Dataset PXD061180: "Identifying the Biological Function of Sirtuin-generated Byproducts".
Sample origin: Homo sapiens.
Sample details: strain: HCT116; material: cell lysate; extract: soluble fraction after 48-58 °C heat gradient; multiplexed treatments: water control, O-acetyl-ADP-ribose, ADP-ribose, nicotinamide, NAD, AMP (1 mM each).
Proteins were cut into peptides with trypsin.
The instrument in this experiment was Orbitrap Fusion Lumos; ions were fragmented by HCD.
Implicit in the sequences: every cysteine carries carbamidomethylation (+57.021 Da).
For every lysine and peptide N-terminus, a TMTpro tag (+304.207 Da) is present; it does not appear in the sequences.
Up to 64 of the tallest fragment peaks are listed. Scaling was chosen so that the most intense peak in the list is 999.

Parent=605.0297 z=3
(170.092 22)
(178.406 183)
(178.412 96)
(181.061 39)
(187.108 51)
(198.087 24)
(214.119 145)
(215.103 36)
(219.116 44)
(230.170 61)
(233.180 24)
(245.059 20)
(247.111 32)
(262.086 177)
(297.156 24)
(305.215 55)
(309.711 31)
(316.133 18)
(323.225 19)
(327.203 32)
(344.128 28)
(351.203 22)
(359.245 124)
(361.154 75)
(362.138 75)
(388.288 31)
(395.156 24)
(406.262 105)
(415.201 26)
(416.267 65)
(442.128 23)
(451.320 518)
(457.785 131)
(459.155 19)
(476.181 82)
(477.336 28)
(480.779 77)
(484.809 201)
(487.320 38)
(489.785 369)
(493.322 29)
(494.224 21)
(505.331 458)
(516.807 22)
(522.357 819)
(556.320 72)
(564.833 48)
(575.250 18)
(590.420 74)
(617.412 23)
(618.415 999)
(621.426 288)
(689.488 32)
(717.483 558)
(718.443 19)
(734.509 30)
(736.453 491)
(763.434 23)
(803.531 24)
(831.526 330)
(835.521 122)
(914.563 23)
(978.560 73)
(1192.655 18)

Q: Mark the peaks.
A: 451.320 = y(1) +K | 522.357 = y(2) +A | 621.426 = y(3) +V | 736.453 = y(4) +D | 835.521 = y(5) +V | 406.262 = b(1) +T | 505.331 = b(2) +V | 618.415 = b(3) +I | 717.483 = b(4) +V | 831.526 = b(5) +N | 978.560 = b(6) +M[Oxidation] | 1192.655 = b(8) +VD | 718.443 = y(4)-H2O | 487.320 = b(2)-H2O | 914.563 = b(6)-CH4SO | 477.336 = a(2) | 590.420 = a(3) | 689.488 = a(4) | 803.531 = a(5) | 187.108 = VD-CO internal | 214.119 = VN internal | 215.103 = VD internal | 219.116 = M[Oxidation]V-CO internal | 247.111 = M[Oxidation]V internal | 262.086 = NM[Oxidation] internal | 327.203 = IVN internal | 361.154 = VNM[Oxidation] internal | 362.138 = M[Oxidation]VD internal | 476.181 = NM[Oxidation]VD internal | 305.215 = cleaved tag

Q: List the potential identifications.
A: TVIVNM[Oxidation]VDVAK
Conf.: confident, 99%
Other contenders: none close